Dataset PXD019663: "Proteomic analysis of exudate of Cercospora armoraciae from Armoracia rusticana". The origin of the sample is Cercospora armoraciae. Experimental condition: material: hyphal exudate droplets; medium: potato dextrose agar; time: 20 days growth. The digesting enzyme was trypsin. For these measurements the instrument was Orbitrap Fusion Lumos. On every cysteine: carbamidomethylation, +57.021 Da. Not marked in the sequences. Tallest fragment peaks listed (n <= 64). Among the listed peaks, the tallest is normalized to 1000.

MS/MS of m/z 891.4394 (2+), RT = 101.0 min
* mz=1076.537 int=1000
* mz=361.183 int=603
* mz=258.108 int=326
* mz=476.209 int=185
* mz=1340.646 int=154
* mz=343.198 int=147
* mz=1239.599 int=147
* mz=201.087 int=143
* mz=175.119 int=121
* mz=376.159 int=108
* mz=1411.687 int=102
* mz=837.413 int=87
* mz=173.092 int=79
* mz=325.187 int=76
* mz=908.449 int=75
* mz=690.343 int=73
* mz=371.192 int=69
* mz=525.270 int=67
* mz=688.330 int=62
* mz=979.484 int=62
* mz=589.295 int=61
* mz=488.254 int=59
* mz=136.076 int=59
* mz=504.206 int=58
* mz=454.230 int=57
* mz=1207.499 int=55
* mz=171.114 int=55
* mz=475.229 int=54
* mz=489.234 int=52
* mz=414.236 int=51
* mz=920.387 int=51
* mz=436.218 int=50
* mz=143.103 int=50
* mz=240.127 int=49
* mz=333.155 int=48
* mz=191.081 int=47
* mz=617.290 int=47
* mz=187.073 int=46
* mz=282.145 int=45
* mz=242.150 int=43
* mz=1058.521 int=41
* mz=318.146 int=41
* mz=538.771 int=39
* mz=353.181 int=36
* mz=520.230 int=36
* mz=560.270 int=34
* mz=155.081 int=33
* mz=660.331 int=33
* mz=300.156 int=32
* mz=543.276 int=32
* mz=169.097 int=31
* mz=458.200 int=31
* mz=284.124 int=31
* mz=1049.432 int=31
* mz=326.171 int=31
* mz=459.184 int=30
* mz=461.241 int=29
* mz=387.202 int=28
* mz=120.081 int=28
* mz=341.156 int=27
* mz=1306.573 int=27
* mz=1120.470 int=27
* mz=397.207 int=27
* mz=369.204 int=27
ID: AEGLATYPAAFTIN[Deamidated]GER
Assignment confidence: 0.99
Mods: deamidation on N14; Elemental formula: C79H120N20O27; Theoretical neutral mass: 1780.8632 Da; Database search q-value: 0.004; Observed mass: 1780.864 Da
Fragment matches:
m/z 175.119: y1
m/z 361.183: y3
m/z 476.209: y4
m/z 589.295: y5
m/z 690.343: y6
m/z 837.413: y7
m/z 908.449: y8
m/z 979.484: y9
m/z 1076.537: y10
m/z 538.771: y10++
m/z 1239.599: y11
m/z 1340.646: y12
m/z 1411.687: y13
m/z 201.087: b2
m/z 258.108: b3
m/z 371.192: b4
m/z 543.276: b6
m/z 458.200: y4-H2O
m/z 459.184: y4-NH3
m/z 1058.521: y10-H2O
m/z 353.181: b4-H2O
m/z 525.270: b6-H2O
m/z 688.330: b7-H2O
m/z 173.092: a2
m/z 343.198: a4
m/z 169.097: int PA
m/z 171.114: int GL
m/z 187.073: int EG
m/z 242.150: int GLA
m/z 282.145: int EGL-H2O
m/z 300.156: int EGL
m/z 387.202: int PAAF
m/z 120.081: imm F
m/z 136.076: imm Y